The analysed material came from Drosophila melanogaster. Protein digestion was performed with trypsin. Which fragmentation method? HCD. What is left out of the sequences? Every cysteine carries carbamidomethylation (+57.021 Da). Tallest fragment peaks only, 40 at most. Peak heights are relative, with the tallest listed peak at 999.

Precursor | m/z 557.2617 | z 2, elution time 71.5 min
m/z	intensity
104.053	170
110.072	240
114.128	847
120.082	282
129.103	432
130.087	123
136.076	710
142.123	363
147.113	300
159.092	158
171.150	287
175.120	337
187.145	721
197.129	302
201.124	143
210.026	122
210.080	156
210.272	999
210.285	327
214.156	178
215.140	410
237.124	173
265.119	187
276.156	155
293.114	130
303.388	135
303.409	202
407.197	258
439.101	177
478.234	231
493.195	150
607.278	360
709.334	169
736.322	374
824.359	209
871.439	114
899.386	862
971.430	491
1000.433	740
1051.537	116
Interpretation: ITYEEAMEK (confident)
Share of listed intensity explained: 53%
Backbone bonds with an ion: 8 of 8
From protein: Aspartyl-tRNA synthetase, mitochondrial, isoform D (AspRS-m, M9PDL2)
Taxon: Drosophila melanogaster
Stretches of unproven order: none
What each peak is:
ion	m/z
imm. M	104.05
y1-H2O	129.10
y1-NH3	130.09
imm. Y	136.08
y1	147.11
a2	187.15
b2-H2O	197.13
b2	215.14
int(TY-CO)	237.12
int(TY)	265.12
y2	276.16
int(YE)	293.11
y3	407.20
y4	478.23
int(YEEA)	493.20
y5	607.28
y6	736.32
y7	899.39
y8	1000.43